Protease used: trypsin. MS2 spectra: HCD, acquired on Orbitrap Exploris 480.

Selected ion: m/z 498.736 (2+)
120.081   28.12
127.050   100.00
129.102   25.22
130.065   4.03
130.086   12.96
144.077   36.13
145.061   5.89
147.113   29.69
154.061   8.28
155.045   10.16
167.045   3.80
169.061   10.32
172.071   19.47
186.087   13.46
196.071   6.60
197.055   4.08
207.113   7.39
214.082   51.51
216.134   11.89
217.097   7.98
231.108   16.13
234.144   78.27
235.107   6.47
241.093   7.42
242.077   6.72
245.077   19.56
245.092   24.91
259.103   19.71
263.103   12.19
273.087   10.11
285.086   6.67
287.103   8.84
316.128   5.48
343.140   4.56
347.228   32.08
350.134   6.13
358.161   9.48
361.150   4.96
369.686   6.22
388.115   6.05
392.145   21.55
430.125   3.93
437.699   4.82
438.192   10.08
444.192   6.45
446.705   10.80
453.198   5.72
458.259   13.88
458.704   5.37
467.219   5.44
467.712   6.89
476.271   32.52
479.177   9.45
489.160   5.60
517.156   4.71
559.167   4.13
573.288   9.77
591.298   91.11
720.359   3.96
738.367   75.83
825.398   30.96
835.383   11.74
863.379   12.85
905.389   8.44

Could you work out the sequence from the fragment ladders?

The 2+ precursor ion, m/z 498.736, has neutral mass 995.457 Da.

y ions in order from the C-terminus, measured from water plus a proton (19.018):
y1 147.113: +128.095 = K
y2 234.144: +87.031 = S
y3 347.228: +113.084 = L/I
y4 476.271: +129.043 = E
y5 591.298: +115.027 = D
y6 738.367: +147.069 = F
y7 825.398: +87.031 = S
Interval from the last y ion to the full peptide (MH+): 171.07 = N with the terminal +57.02

b series read N-terminus first; origin at a proton (1.007):
b1 172.071: +171.064 = N with the terminal +57.02
b2 259.103: +87.032 = S

This spectrum was matched to (cam)-NSFDELSK, which has a computed mass of 995.456 Da. Caveat: nothing in these steps tells L from I.

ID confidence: probable, 85%
Explained peaks: 147.113: y1 +K; 234.144: y2 +S; 347.228: y3 +L; 476.271: y4 +E; 591.298: y5 +D; 738.367: y6 +F; 369.686: y6++; 825.398: y7 +S; 172.071: b1 +(cam)-N; 259.103: b2 +S; 129.102: y1-H2O; 130.086: y1-NH3; 216.134: y2-H2O; 458.259: y4-H2O; 573.288: y5-H2O; 720.359: y6-H2O; 241.093: b2-H2O; 242.077: b2-NH3; 144.077: a1; 231.108: a2; 207.113: int(SF-CO); 217.097: int(SF-H2O); 235.107: int(SF); 245.077: int(DE); 263.103: int(FD); 350.134: int(SFD); 358.161: int(DEL); 392.145: int(FDE); 479.177: int(SFDE); 120.081: immonium F